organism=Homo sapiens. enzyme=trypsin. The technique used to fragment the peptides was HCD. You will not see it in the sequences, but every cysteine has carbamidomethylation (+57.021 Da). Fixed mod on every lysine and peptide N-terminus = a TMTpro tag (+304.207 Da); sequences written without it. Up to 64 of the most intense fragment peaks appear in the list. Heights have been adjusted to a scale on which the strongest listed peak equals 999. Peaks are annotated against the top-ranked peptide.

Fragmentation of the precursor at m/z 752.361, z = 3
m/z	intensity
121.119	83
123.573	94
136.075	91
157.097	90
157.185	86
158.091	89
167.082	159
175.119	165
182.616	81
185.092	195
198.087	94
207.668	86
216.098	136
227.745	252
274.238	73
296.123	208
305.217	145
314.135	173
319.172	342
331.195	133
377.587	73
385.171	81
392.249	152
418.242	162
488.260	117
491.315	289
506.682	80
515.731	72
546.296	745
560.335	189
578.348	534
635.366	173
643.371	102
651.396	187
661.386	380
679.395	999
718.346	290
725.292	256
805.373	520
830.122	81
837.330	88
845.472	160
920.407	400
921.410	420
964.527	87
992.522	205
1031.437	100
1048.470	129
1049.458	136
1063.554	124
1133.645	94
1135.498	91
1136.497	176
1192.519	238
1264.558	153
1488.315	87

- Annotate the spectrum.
  m/z 157.097: VG internal
m/z 158.091: y(1)-NH3
m/z 167.082: PS-H2O internal
m/z 175.119: y(1)
m/z 185.092: PS internal
m/z 198.087: SQ-H2O internal
m/z 216.098: SQ internal
m/z 296.123: PSE-H2O internal
m/z 305.217: cleaved tag
m/z 314.135: PSE internal
m/z 319.172: y(3)
m/z 385.171: PSEA internal
m/z 392.249: b(1)
m/z 418.242: y(4)
m/z 491.315: b(2)
m/z 515.731: y(11)-H2O++
m/z 546.296: y(6)
m/z 560.335: b(3)-H2O
m/z 578.348: b(3)
m/z 651.396: a(4)
m/z 661.386: b(4)-H2O
m/z 679.395: b(4)
m/z 718.346: y(8)
m/z 805.373: y(9)
m/z 845.472: b(6)-H2O
m/z 920.407: y(10)
m/z 921.410: y(10) 13C
m/z 964.527: a(7)
m/z 992.522: b(7)
m/z 1031.437: y(11)-NH3
m/z 1048.470: y(11)
m/z 1063.554: b(8)
m/z 1135.498: y(12)
m/z 1192.519: y(13)

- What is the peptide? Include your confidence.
  SVSTPSEAGSQDSGDGAVGSR - 99%

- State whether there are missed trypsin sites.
  There are none.

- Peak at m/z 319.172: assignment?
  The m/z 319.172 peak is y(3), meaning the last 3 residues (GSR), charge 1+.

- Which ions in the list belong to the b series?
  b1, b2, b3, b4, b7 and b8.